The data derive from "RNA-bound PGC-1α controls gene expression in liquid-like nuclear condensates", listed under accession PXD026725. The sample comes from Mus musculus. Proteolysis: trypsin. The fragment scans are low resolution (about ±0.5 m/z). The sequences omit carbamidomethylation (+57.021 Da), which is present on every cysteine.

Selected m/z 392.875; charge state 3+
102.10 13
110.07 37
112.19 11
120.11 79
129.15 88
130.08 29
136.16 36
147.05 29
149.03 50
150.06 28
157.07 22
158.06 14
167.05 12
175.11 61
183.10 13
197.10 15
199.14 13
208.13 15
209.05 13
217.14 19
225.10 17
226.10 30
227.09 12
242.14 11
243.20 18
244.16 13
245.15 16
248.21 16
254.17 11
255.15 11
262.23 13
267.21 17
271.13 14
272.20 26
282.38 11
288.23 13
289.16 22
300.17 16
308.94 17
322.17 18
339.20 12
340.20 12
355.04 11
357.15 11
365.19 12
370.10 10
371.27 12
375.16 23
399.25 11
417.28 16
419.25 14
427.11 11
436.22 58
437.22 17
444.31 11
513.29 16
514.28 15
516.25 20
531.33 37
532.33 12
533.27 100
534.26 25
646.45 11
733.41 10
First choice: SSNKNLPFNR
Assignment confidence: 99%
Other possibilities: none close
Mods: none
Protein: SH3 domain-containing protein 19 (Sh3d19, Q91X43)
Residues: 356-365
Organism: Mus musculus
Marked peaks:
* 533.27 = y4+
* 120.11 = imm. F
* 175.11 = y1+ or b2+
* 436.22 = y3+
* 531.33 = b5+
* 147.05 = a2+
* 534.26 = y4+ iso1
* 289.16 = y2+ or b3+
* 157.07 = b2-H2O+ or y1-H2O+
* 516.25 = y4-NH3+
* 437.22 = y3+ iso1
* 417.28 = b4+
* 513.29 = b5-H2O+
* 419.25 = y3-NH3+
* 271.13 = b3-H2O+ or y2-H2O+
* 371.27 = b7++
* 532.33 = b5+ iso1
* 646.45 = y5+